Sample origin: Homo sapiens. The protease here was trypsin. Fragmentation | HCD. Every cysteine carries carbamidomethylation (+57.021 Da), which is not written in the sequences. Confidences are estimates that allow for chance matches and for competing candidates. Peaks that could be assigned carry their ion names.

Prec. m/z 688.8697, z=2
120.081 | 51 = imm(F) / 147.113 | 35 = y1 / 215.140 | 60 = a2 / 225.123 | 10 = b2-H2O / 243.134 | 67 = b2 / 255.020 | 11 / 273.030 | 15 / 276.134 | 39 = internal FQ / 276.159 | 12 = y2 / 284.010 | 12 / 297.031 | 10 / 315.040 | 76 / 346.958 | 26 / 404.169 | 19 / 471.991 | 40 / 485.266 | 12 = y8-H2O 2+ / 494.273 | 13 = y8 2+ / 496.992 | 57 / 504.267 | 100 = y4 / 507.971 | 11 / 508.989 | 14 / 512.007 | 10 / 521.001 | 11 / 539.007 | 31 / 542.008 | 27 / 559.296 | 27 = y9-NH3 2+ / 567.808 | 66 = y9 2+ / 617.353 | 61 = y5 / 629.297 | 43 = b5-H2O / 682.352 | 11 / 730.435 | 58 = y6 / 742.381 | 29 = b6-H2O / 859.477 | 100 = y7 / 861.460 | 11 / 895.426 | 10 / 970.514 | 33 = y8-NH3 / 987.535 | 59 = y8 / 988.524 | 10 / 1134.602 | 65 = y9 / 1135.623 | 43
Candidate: ELFQELLN(+0.98)LEK
Assignment confidence: 99%
Also possible: none close
Modified residues: deamidation on N8
Calculated monoisotopic mass: 1375.7235 Da
Precursor error: +1.0 ppm
Matched intensity: 67%
Source protein: GTP-binding protein Di-Ras2 (DIRAS2, Q96HU8)
Protein positions: 160-170
Residues the ladder does not order: E1-L2, N8-L9